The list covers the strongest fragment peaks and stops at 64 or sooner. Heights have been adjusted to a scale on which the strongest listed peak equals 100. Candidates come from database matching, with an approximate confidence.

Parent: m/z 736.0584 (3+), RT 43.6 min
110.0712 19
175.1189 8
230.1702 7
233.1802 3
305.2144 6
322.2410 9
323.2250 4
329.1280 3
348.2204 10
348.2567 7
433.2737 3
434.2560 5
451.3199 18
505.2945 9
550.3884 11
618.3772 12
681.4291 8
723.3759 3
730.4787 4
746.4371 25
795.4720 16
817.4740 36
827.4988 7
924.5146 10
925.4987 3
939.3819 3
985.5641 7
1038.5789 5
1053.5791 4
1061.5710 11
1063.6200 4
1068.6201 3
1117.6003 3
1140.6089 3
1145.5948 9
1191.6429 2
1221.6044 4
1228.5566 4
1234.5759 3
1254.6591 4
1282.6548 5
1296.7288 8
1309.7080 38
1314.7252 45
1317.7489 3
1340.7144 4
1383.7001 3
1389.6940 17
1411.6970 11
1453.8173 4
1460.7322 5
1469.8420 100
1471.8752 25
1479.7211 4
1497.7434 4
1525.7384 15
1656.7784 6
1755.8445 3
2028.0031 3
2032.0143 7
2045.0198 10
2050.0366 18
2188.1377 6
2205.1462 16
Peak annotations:
y1+: 451.3199
y2+: 550.3884
y3+: 681.4291
y4+: 795.4720
y5+: 924.5146
y6+: 1061.5710
y7+: 1221.6044
y9+: 1389.6940
y10+: 1460.7322
b1+: 434.2560
b2+: 505.2945
b3+: 618.3772
b4+: 746.4371
b5+: 817.4740
b7+: 985.5641
b8+: 1145.5948
b9+: 1282.6548
b10+: 1411.6970
b11+: 1525.7384
b12+: 1656.7784
b13+: 1755.8445
a8+: 1117.6003
a9+: 1254.6591
a10+: 1383.7001
a11+: 1497.7434
int. PAC(cam): 329.1280
imm H: 110.0712
whole tag: 305.2144
Candidate peptides:
1) (tmtpro)-EALQAPAC(cam)HENMVK(tmtpro) (prob. 99%)
Mods: a TMTpro tag on the N-terminus, carbamidomethylation on C8 and a TMTpro tag on K14
Elemental formula: C82[13C]14H158N22[15N]4O28S2
Calculated mass: 2205.1531 Da
Error: +0.1 ppm
Matched intensity: 42%
Backbone bonds with an ion: 12 of 13
Taxon: Rattus norvegicus
Cleavage: one end was not made by the enzyme
Order not shown by the fragments: P6-A7

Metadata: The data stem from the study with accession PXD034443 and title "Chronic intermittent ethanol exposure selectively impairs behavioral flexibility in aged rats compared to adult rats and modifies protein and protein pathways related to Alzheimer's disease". Sample origin: Rattus norvegicus. The sample: material: hippocampus; time: young adult (8 weeks old at start); tmt mix: ethanol gavage and water gavage rats; fraction: 22. The digesting enzyme was trypsin. These spectra were measured on Q Exactive HF.